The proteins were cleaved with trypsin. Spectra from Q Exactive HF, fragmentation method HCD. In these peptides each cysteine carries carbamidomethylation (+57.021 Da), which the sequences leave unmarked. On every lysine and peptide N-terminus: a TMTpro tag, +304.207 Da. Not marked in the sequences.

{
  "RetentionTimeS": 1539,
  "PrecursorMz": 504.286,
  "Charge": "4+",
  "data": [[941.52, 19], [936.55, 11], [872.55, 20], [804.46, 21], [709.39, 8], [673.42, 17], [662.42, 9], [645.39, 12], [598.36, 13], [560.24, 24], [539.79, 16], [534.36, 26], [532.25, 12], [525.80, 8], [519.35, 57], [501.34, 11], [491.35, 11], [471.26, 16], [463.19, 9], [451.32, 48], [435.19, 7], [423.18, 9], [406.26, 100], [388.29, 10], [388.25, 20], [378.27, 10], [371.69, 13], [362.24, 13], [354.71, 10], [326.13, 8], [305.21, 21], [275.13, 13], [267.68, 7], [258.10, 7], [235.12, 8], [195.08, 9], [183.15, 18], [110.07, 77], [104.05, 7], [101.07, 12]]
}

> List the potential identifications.
1. TLPGMHHPIQM[Oxidation]K (secure, 99%)

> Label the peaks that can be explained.
imm(Q) at 101.07 | imm(M) at 104.05 | imm(H) at 110.07 | internal-HP at 235.12 | internal-HH at 275.13 | intact tag at 305.21 | internal-GMH at 326.13 | a1 at 378.27 | b1 at 406.26 | internal-PGMH at 423.18 | y1 at 451.32 | internal-GMHH at 463.19 | b6²⁺ at 471.26 | a2 at 491.35 | b2-H2O at 501.34 | b2 at 519.35 | y2-CH4SO at 534.36 | b7²⁺ at 539.79 | internal-PGMHH at 560.24 | y2 at 598.36 | y3-CH4SO at 662.42 | b4 at 673.42 | y3-NH3 at 709.39 | b5 at 804.46 | y5-CH4SO at 872.55 | y5 at 936.55 | b6 at 941.52